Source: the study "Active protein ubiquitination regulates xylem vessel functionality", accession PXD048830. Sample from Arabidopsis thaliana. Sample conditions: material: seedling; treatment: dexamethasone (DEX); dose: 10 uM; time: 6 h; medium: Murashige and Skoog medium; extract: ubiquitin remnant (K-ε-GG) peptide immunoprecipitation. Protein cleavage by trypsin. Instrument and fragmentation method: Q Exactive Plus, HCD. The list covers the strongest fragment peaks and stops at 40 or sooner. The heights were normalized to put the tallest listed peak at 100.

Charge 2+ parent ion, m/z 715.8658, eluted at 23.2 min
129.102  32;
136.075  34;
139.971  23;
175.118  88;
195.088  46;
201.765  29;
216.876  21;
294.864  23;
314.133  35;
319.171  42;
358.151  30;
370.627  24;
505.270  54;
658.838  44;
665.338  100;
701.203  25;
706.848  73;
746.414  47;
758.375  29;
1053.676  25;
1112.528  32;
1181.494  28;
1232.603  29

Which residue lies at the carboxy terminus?
R, that is, arginine.

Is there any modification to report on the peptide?
Yes. Present: a diglycine remnant of ubiquitin on K5.

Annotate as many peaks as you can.
* 175.118 = y1 +R
* 319.171 = y3 +SG
* 505.270 = y5 +SV
* 746.414 = y7 +QL
* 665.338 = y11++
* 314.133 = b3 +TPD

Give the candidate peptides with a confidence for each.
{"TPDEK[GG]QLSVSGR": "near certain, 99%"}

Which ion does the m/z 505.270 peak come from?
The peak at m/z 505.270 belongs to y5, i.e. the last 5 residues (SVSGR), charge 1+.

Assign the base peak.
That peak, m/z 665.338, is y11++: the last 11 residues (PDEKQLSVSGR), charge 2+.

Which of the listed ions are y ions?
y1, y3, y5, y7 and y11.